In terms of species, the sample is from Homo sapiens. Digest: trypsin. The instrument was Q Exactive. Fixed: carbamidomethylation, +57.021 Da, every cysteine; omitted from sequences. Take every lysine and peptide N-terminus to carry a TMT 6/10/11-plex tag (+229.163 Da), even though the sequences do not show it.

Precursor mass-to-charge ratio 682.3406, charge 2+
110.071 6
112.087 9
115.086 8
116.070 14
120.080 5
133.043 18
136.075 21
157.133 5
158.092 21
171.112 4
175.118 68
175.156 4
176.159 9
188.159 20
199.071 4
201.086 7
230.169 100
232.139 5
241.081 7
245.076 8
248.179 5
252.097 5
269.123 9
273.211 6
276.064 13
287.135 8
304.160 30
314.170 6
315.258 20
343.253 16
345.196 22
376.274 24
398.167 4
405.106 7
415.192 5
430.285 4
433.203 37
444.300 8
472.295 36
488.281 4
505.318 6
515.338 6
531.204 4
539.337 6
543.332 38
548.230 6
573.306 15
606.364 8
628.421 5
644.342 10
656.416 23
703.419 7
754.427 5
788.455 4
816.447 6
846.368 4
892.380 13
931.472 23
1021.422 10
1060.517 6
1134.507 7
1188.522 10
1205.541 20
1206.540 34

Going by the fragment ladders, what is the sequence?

Given a precursor m/z of 682.3406 and a charge of 2+, the neutral mass equals 1362.667 Da.

y series, reading in from the C-terminus, initial value water plus a proton (19.018):
y1 175.118: +156.100 = R
y2 304.160: +129.042 = E
y3 433.203: +129.043 = E
y4 548.230: +115.027 = D
y ion 892.380: +344.150 = an unresolved gap
y ion 1021.422: +129.042 = E
Remainder from the last y ion to MH+: 342.25 = L/I with the terminal +229.16

Starting from a proton (1.007), the b series reads from the N-terminus:
b1 343.253: +342.246 = L/I with the terminal +229.16
b2 472.295: +129.042 = E
b3 543.332: +71.037 = A
b4 656.416: +113.084 = L/I
b5 816.447: +160.031 = C(+57.02)
b6 931.472: +115.025 = D
b7 1060.517: +129.045 = E
Step from the final b ion to the whole peptide (MH+ - H2O): 285.15 = a gap that may be E + R, or V + W (this step gives no order)

The assignment is IEALCDEER, and calculation gives its mass as 1362.665 Da. The steps do not tell L from I, so the letters chosen there are not shown by the ladders.

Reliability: almost certain, 99%
Peak labels: imm. R-NH3 112.09 | imm. C(cam) 133.04 | y1-NH3 158.09 | y1 175.12 | internal EA 201.09 | tag ion 230.17 | internal DE 245.08 | internal CD 276.06 | y2-NH3 287.14 | y2 304.16 | internal EAL 314.17 | a1 315.26 | b1 343.25 | internal CDE 405.11 | y3-H2O 415.19 | y3 433.20 | a2 444.30 | b2 472.30 | a3 515.34 | y4-NH3 531.20 | b3 543.33 | y4 548.23 | a4 628.42 | b4 656.42 | a5 788.46 | b5 816.45 | y7 892.38 | b6 931.47 | y8 1021.42 | b7 1060.52